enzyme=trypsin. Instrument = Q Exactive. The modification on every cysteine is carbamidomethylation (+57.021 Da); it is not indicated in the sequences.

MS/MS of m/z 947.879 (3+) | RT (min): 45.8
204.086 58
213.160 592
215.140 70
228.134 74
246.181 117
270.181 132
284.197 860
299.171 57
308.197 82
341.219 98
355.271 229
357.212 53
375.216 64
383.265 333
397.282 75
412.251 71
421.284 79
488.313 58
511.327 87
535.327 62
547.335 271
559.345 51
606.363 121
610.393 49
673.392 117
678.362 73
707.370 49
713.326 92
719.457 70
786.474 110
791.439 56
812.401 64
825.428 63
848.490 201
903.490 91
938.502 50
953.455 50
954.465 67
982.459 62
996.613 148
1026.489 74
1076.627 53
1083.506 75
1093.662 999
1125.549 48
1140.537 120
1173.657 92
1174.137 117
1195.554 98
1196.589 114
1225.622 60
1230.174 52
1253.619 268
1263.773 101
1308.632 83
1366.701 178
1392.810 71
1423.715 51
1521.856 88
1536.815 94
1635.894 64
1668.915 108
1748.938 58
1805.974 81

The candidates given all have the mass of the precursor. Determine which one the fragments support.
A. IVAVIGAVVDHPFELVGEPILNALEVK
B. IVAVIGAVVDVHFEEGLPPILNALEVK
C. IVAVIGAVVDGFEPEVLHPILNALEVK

The answer is IVAVIGAVVDVHFEEGLPPILNALEVK, option B.

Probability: 0.99
Peak annotations: 1093.66 y10, 284.20 b3, 213.16 b2, 383.27 b4, 547.34 y10^2, 355.27 a4, 996.61 y9, 270.18 internal VAV, 606.36 internal PPILNA, 246.18 y2, 673.39 y6, 786.47 y7, 1668.92 y15, 1263.77 y12, 341.22 internal ILN, 1173.66 y22^2, 903.49 y16^2, 1521.86 y14, 308.20 internal LPP, 1805.97 y16, 421.28 internal LPPI, 228.13 internal LN, 1392.81 y13, 1635.89 b16, 535.33 internal PPILN, 1748.94 b17, 488.31 y4, 299.17 internal LNA, 1076.63 y10-NH3, 357.21 y3-H2O, 1230.17 y23^2, 559.35 y5